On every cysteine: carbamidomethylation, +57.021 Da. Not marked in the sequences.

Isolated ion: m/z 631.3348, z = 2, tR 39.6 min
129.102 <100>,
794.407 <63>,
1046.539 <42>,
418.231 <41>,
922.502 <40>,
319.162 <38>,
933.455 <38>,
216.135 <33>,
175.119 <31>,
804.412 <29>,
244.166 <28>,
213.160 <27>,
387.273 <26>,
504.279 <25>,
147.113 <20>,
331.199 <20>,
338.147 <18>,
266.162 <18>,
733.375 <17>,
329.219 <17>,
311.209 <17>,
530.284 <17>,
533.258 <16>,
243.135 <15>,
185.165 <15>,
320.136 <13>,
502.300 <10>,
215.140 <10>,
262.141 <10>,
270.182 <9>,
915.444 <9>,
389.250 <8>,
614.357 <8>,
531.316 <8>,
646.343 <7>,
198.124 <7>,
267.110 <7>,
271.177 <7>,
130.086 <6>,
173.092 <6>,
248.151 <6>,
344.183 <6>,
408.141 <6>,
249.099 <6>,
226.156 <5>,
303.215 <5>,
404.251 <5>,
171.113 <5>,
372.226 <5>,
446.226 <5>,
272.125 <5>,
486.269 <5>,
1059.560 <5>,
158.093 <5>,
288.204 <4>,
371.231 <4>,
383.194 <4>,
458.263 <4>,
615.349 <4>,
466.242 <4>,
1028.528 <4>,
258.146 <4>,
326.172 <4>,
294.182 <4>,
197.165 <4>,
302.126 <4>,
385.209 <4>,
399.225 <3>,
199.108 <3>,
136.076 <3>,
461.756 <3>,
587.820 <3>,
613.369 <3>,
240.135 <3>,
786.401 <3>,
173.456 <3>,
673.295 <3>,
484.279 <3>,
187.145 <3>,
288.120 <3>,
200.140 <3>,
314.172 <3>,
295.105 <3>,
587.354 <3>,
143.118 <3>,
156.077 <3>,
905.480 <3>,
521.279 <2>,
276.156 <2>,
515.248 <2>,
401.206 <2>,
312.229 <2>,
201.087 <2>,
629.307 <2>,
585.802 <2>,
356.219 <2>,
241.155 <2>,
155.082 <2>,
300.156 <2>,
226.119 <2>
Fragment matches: 147.113 is y1, 244.166 is y2, 331.199 is y3, 446.226 is y4, 533.258 is y5, 646.343 is y6, 733.375 is y7, 804.412 is y8, 933.455 is y9, 1046.539 is y10, 587.820 is y11++, 216.135 is b2, 329.219 is b3, 458.263 is b4, 466.242 is b9++, 129.102 is y1-H2O, 130.086 is y1-NH3, 226.156 is y2-H2O, 314.172 is y3-NH3, 515.248 is y5-H2O, 786.401 is y8-H2O, 915.444 is y9-H2O, 1028.528 is y10-H2O, 198.124 is b2-H2O, 199.108 is b2-NH3, 311.209 is b3-H2O, 300.156 is b6-NH3++, 288.120 is EAS internal, 371.231 is KLE internal, 401.206 is LEAS internal
Proposed peptide: SKLEASISDSPK
ID confidence: 99%
Other possibilities: none close
PTMs: none | Monoisotopic mass: 1260.6561 Da | Precursor mass error: -0.9 ppm | Explained intensity: 42% | Cleavages seen: 11 of 11 | Stretches of unproven order: none
Apparently also in the isolation window: AEHKYEDVLR, charge 2, m/z 630.32; its peaks: 175.119 is y1, 201.087 is b2, 288.204 is y2, 338.147 is b3, 387.273 is y3, 502.300 is y4, 629.307 is b5, 794.407 is y6, 922.502 is y7, 1059.560 is y8

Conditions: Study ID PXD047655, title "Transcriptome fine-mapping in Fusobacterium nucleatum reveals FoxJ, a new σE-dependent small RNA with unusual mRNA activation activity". The sample derives from Fusobacterium nucleatum subsp. nucleatum ATCC 23726. Sample details: strain: ATCC 23726; material: cells; genome: NZ_CP028109.1. Proteins were digested with trypsin. Fragmentation was carried out by HCD, with Orbitrap Fusion as the instrument.